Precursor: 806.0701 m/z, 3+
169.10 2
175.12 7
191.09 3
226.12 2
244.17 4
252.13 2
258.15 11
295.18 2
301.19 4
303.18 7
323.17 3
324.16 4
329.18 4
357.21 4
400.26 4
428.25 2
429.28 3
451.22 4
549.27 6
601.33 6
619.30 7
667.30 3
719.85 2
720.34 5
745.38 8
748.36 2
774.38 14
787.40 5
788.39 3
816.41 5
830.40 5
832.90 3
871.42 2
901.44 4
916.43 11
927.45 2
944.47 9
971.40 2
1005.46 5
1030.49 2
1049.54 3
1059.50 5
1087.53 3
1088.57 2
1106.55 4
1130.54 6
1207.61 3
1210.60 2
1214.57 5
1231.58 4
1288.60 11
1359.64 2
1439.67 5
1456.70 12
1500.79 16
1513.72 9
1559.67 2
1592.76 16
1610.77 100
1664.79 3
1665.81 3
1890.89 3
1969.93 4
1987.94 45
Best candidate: HGAGGAPAPAEPPVTGPGNTAVATYR
Chance of being right: 60%
Also possible: none
Precursor neutral mass: 2415.188 Da
Assignments:
- y1, 175.12
- b8, 619.30
- b11, 916.43
- y10, 1049.54
- y11, 1106.55
- y12, 1207.61
- y15, 1500.79

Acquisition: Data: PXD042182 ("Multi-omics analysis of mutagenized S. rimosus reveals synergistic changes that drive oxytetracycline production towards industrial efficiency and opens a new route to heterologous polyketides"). The sample was obtained from Streptomyces rimosus subsp. rimosus. Digestion of the proteins employed trypsin. Data acquired on Q Exactive HF. Fragments with a clear isotope pattern were recalculated as singly charged ions.